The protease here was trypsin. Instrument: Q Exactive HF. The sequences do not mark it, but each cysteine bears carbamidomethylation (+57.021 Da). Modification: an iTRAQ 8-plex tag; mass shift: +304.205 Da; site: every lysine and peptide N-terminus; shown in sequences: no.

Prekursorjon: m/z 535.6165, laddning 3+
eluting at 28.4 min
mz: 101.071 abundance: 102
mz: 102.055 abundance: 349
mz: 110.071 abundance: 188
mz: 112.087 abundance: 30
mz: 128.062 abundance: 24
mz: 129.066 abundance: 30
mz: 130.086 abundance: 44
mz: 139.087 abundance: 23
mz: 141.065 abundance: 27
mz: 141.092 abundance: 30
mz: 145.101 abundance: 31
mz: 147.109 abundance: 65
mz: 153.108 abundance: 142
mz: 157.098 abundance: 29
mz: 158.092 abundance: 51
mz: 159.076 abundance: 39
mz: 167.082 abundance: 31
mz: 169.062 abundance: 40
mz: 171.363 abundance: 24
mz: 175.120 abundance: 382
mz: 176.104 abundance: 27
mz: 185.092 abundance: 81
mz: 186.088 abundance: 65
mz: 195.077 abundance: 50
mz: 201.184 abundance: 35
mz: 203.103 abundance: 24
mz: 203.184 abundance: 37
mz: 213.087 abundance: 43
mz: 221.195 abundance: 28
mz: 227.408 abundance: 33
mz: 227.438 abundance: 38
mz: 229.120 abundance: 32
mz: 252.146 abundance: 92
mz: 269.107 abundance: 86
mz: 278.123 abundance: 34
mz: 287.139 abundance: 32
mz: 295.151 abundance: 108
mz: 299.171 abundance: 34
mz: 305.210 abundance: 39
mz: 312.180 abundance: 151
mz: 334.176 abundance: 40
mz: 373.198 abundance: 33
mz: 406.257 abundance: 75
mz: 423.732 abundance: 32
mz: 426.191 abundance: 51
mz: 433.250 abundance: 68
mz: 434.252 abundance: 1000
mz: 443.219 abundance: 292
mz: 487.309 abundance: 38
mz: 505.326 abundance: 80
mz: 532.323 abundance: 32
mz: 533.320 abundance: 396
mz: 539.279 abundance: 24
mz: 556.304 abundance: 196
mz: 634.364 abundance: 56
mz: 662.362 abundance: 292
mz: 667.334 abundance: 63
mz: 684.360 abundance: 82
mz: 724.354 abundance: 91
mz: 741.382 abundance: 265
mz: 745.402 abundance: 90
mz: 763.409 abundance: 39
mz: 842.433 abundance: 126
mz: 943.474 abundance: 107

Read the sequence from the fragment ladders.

The 3+ precursor at m/z 535.6165 corresponds to a neutral mass of 1603.828 Da.

y series, C-terminal end first, starting from the mass of water plus a proton (19.018):
y1 175.120: +156.102 = R
y2 312.180: +137.060 = H
y3 443.219: +131.039 = M
y4 556.304: +113.085 = L/I
y5 684.360: +128.056 = Q
y6 741.382: +57.022 = G
y7 842.433: +101.051 = T
y8 943.474: +101.041 = T
From the last y ion to the intact peptide (MH+): 661.36 = a gap, left open

Reading the b ions from the N-terminus, with a proton (1.007) as the start:
b1 434.252: +433.245 = E with the terminal +304.21
b2 533.320: +99.068 = V
b3 662.362: +129.042 = E
b4 763.409: +101.047 = T

Spectrum assigned to EVETTGQIMHR (calc. 1603.829 Da). These steps cannot tell L from I.

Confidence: firm, 99%
Identified fragments:
| m/z | ion |
|---|---|
| 101.07 | immonium Q |
| 102.06 | immonium E |
| 110.07 | immonium H |
| 112.09 | immonium R-NH3 |
| 141.07 | internal TG-H2O |
| 158.09 | y1-NH3 |
| 159.08 | internal TG |
| 175.12 | y1 |
| 185.09 | internal TT-H2O |
| 186.09 | internal GQ |
| 203.10 | internal TT |
| 229.12 | internal VE |
| 269.11 | internal MH |
| 295.15 | y2-NH3 |
| 299.17 | internal GQI |
| 305.21 | intact tag |
| 312.18 | y2 |
| 334.18 | y5-NH3²⁺ |
| 406.26 | a1 |
| 426.19 | y3-NH3 |
| 434.25 | b1 |
| 443.22 | y3 |
| 505.33 | a2 |
| 533.32 | b2 |
| 539.28 | y4-NH3 |
| 556.30 | y4 |
| 634.36 | a3 |
| 662.36 | b3 |
| 667.33 | y5-NH3 |
| 684.36 | y5 |
| 724.35 | y6-NH3 |
| 741.38 | y6 |
| 745.40 | b4-H2O |
| 763.41 | b4 |
| 842.43 | y7 |
| 943.47 | y8 |